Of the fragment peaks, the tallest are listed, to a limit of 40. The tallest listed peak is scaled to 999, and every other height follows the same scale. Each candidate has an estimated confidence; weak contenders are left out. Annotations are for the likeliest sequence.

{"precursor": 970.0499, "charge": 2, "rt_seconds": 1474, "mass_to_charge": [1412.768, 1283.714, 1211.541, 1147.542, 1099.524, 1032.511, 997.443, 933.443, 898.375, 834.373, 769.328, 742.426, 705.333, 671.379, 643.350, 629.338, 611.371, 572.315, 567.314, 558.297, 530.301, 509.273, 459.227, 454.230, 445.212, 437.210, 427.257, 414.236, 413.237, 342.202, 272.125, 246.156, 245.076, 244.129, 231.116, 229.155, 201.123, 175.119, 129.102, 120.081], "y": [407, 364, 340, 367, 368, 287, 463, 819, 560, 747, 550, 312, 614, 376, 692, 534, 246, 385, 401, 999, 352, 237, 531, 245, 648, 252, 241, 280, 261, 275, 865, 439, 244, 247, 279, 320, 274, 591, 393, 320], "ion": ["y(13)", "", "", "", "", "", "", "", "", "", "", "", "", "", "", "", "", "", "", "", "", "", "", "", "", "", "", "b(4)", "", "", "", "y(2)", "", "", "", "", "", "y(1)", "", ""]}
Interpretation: TLQAIEDANVVLLVVDAR
P(correct): 90%
Mods: none
Chemical formula: C85H147N23O28
Theoretical neutral mass: 1938.0786 Da
From protein: GTPase Der (der, Q9KTW7)
Position in protein: 281-298
Species: Vibrio cholerae
Residues the ladder does not order: T1-A4, E6-D16

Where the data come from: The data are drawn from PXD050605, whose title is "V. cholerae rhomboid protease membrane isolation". The sample analysed here came from Vibrio cholerae O1 biovar El Tor str. N16961. Conditions of this sample: strain: N16961; material: membrane fraction; fraction: gel band 10. Digestion was done with trypsin. Run on Orbitrap Fusion Lumos.